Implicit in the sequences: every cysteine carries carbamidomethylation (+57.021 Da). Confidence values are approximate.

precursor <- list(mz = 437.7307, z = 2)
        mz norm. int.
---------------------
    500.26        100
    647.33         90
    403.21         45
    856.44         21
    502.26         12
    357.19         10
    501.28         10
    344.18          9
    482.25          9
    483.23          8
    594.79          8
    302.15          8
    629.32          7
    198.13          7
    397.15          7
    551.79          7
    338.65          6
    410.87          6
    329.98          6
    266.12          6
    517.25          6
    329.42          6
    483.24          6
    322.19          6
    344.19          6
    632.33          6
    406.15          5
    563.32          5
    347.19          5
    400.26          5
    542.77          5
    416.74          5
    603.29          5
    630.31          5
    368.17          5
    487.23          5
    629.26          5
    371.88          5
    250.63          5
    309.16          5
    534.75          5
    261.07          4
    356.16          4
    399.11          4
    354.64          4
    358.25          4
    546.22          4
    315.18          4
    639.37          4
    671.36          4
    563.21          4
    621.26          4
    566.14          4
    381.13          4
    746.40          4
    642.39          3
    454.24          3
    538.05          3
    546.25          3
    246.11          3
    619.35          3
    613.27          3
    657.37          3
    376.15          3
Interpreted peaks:
250.63 → y6^2+
357.19 → b3-H2O
403.21 → y5
483.23 → y6-NH3
500.26 → y6
647.33 → y7
746.40 → y8
Peptide call: QVFPGGGGR, probability 0.99
Modified residues: none | Precursor error: +1.3 ppm | Explained intensity: 46% | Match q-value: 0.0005 | Protein match: Protein HflK (hlfK, Q57CB1) | Order not shown by the fragments: G5-R9

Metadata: The sample was prepared from Brucella abortus. The study characterises Mpc, a lipid transport complex with homology to the Mla and Pqi systems, in Brucella abortus, looking at its roles in envelope stress tolerance, macrophage survival and outer membrane vesicle lipid composition. This proteomics dataset is a Strep-tag pull-down of MpcA from a strain carrying chromosomal MpcA-StrepTag, used to identify its interaction partners. The sample was digested using trypsin. Tandem mass spectra were obtained on timsTOF Pro.